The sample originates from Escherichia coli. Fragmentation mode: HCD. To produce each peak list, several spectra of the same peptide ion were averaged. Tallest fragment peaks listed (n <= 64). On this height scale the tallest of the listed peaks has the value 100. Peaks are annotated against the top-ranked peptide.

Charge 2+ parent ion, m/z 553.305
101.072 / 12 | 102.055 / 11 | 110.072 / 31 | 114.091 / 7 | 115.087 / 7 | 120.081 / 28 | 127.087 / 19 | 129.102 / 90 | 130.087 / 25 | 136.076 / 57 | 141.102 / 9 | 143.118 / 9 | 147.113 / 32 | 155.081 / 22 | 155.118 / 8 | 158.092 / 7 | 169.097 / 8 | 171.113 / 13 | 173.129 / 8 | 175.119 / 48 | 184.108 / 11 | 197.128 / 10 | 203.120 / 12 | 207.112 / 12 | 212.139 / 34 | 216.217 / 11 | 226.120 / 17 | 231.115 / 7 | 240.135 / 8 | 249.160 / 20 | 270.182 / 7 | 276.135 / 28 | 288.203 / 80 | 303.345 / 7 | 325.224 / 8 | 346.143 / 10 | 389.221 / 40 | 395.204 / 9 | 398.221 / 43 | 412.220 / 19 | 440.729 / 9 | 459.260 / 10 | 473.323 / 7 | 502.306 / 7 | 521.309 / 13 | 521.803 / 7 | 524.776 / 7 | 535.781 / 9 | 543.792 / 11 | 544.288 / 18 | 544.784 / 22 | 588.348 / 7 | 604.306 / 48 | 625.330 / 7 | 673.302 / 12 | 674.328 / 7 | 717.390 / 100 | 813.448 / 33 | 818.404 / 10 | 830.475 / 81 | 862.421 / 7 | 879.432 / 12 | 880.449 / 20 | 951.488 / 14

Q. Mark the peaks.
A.
y1 +R	175.119
y2 +L	288.203
y5 +SND	604.306
y6 +I	717.390
y7 +L	830.475
b2 +M(ox)K	276.135
b3 +L	389.221
b4 +I	502.306
b7 +SND	818.404
y1-NH3	158.092
y7-NH3	813.448
b2-CH4SO	212.139
b3-CH4SO	325.224
precursor-CH4SO²⁺	521.309
precursor-CH4SO²⁺ 13C	521.803

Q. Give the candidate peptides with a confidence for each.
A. M(ox)KLISNDLR
Chance of being right: 99%

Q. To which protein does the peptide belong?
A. UPF0098 protein YbhB (ybhB, P12994), residues 1 to 9.

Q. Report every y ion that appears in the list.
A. y1, y2, y5, y6 and y7.

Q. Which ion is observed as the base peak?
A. The identity of the m/z 717.390 peak is y6: the last 6 residues (ISNDLR), charge 1+.

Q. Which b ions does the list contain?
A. b2, b3, b4 and b7.